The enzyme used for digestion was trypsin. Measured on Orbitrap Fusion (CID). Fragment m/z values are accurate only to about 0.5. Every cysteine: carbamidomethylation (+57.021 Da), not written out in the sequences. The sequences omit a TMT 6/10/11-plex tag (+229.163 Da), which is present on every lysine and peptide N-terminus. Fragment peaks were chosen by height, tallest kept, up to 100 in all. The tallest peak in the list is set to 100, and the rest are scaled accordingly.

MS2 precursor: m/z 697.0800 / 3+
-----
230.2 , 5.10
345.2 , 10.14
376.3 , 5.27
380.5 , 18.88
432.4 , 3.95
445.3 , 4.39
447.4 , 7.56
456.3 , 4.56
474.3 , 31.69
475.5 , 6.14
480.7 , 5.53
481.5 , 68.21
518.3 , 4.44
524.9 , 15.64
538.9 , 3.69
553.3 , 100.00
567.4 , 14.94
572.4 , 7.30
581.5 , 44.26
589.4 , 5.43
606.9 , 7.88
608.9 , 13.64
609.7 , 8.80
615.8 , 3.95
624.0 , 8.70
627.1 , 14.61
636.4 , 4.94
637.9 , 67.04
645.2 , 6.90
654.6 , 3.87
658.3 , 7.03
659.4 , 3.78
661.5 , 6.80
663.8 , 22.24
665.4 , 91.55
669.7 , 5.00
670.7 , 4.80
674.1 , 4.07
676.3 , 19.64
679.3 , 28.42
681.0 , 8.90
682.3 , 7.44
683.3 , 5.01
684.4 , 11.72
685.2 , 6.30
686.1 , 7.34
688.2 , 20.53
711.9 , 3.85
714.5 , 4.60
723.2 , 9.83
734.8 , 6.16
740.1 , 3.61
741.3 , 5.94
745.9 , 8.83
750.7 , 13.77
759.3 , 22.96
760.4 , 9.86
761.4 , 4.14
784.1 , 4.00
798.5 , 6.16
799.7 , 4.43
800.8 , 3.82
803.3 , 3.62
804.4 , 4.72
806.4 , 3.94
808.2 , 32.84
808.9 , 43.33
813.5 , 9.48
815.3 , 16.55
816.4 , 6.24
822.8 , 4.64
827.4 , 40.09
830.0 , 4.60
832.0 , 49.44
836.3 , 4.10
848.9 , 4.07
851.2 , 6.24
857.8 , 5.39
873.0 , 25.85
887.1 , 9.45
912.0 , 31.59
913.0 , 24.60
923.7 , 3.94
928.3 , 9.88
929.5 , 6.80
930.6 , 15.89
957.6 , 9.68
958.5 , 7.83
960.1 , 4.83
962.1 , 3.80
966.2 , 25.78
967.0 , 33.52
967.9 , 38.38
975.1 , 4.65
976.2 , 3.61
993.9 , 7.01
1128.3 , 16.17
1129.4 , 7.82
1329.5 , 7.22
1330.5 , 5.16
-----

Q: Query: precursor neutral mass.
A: 2088.218 Da, calculated as (m/z − 1.00728) × 3.

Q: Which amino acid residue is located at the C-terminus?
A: Arginine, symbol R.

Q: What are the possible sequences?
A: SATKDSLIIIDELGR
ID confidence: almost certain, 99%
Next best: none

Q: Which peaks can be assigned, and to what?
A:
- 345.2: y3
- 474.3: y4
- 475.5: y4 13C
- 481.5: b5 2+
- 524.9: b6 2+
- 581.5: b7 2+
- 589.4: y5
- 637.9: b8 2+
- 750.7: b10 2+
- 808.9: b11 2+
- 815.3: y7
- 816.4: y7 13C
- 873.0: b12 2+
- 887.1: y14 2+
- 928.3: y8

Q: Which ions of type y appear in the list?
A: y3, y4, y5, y7, y8 and y14.

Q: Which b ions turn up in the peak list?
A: b5, b6, b7, b8, b10, b11 and b12.

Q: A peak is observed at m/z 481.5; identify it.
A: The ion b5 2+ gives the peak at m/z 481.5; it corresponds to the first 5 residues (SATKD), charge 2+.

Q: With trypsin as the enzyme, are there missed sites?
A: The number of missed sites is 1: after K4.